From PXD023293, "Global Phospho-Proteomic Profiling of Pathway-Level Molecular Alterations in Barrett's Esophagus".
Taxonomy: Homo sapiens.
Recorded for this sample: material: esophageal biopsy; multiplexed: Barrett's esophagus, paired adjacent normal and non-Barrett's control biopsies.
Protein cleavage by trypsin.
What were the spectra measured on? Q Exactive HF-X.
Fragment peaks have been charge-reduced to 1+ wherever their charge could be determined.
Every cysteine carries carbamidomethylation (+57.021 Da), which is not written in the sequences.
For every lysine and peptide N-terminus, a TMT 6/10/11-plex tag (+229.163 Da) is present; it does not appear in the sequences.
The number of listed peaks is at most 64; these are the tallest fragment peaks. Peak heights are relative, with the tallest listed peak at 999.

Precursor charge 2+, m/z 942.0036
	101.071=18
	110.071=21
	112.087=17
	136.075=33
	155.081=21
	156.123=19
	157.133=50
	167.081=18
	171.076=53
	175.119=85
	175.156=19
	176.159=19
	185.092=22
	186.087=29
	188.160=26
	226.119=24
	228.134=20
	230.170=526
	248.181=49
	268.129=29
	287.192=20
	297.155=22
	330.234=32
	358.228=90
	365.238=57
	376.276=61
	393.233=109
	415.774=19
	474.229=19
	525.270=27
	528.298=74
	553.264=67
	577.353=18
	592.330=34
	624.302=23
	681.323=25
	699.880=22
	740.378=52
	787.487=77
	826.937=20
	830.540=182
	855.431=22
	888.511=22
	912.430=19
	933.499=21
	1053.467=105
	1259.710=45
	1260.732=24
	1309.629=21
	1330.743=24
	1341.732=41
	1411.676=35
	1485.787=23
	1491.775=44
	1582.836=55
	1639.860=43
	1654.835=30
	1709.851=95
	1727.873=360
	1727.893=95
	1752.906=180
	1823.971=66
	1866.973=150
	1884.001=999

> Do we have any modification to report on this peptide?
No modifications to list.

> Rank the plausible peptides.
YCAGWADKIQGR [0.99]

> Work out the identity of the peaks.
101.071 Q immonium, 112.087 R-NH3 immonium, 136.075 Y immonium, 175.119 y1, 230.170 cleaved tag, 365.238 a1, 393.233 b1, 525.270 a2, 553.264 b2, 624.302 b3, 681.323 b4, 830.540 y5, 1053.467 b7, 1259.710 y9, 1330.743 y10

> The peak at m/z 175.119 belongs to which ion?
For m/z 175.119, the assignment is y1: the last residue (R), charge 1+.

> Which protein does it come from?
Aldehyde dehydrogenase 1A1 (ALDH1A1, P00352), residues 132 to 143.

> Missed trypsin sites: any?
1 (after K8).